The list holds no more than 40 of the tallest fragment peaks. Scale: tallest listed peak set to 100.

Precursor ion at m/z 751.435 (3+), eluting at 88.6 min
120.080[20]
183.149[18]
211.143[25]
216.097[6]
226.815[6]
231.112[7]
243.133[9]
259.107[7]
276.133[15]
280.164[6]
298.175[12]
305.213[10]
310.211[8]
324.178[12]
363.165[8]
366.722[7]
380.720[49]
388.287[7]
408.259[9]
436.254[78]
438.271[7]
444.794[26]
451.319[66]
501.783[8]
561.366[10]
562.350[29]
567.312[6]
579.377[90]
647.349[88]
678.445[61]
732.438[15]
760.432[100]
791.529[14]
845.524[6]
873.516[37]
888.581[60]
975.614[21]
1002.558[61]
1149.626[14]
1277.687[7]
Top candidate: (tmtpro)-MPNLLEFQSPLVQK(tmtpro)
Estimated confidence: high
PTMs: a TMTpro tag on the N-terminus and a TMTpro tag on K14; Chemical formula: C91[13C]14H172N20[15N]4O27S; Theoretical neutral mass: 2251.2896 Da; Intensity explained: 90%; Protein match: NAD-dependent malic enzyme (maeA, Q6MJE4); Order not shown by the fragments: P2-N3
Labelled peaks:
| m/z | ion |
|---|---|
| 760.432 | b4 |
| 579.377 | y2 |
| 647.349 | b3 |
| 436.254 | b1 |
| 451.319 | y1 |
| 1002.558 | b6 |
| 678.445 | y3 |
| 888.581 | y5 |
| 873.516 | b5 |
| 562.350 | y2-17 |
| 444.794 | y5^2+ |
| 211.143 | int. PL |
| 975.614 | y6 |
| 120.080 | imm(F) |
| 183.149 | int. PL-28 |
| 276.133 | int. FQ |
| 732.438 | a4 |
| 791.529 | y4 |
| 1149.626 | b7 |
| 298.175 | int. SPL |
| 305.213 | cleaved tag |
| 561.366 | y2-18 |
| 408.259 | a1 |
| 243.133 | int. LE |
| 363.165 | int. FQS |
| 310.211 | int. PLV |
| 1277.687 | b8 |
| 438.271 | int. PNLL |
| 845.524 | a5 |
| 567.312 | int. PNLLE |
| 216.097 | int. QS |
| 280.164 | int. SPL-18 |

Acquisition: The sample was prepared from Bdellovibrio bacteriovorus HD100. Sample conditions: strain: HD100 and K-12 MG1655; material: cell pellet; genotype: wild type; medium: Ca/HEPES buffer. Peptides were produced with trypsin as the protease. Mass spectrometer used: Orbitrap Fusion Lumos.